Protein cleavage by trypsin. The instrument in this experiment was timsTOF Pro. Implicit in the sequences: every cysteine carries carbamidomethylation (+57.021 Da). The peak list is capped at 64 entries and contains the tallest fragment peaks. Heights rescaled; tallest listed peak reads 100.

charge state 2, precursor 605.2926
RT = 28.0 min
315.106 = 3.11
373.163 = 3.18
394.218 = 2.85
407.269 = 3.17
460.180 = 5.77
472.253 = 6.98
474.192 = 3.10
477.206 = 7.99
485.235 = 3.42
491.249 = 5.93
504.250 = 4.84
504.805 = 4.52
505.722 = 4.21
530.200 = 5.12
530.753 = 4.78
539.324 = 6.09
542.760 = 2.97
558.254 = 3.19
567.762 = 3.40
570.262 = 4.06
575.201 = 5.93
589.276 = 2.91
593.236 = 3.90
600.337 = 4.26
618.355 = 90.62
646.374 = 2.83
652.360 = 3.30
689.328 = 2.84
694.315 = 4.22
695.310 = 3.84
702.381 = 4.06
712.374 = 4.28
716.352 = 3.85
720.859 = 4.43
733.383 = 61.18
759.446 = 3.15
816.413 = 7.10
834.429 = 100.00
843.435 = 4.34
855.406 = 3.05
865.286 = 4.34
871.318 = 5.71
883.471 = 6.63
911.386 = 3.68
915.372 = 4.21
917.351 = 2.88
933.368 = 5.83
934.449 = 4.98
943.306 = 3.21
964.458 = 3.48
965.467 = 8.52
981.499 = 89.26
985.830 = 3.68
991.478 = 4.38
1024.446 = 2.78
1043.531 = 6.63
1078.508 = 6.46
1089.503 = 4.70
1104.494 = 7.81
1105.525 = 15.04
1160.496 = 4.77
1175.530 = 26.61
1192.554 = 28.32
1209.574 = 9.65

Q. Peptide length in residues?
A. A total of 10 residues.

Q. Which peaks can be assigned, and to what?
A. 618.355 is y5 | 733.383 is y6 | 834.429 is y7 | 981.499 is y8 | 491.249 is y8(2+) | 477.206 is b4 | 716.352 is y6-NH3 | 816.413 is y7-H2O | 1078.508 is y9-NH3 | 460.180 is b4-NH3 | 575.201 is b5-NH3 | 933.368 is b8-NH3 | 1209.574 is precursor | 472.253 is int. PNFL | 474.192 is int. DPNF

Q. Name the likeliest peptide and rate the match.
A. NNFTDPNFLK [99%]

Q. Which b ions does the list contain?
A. b4.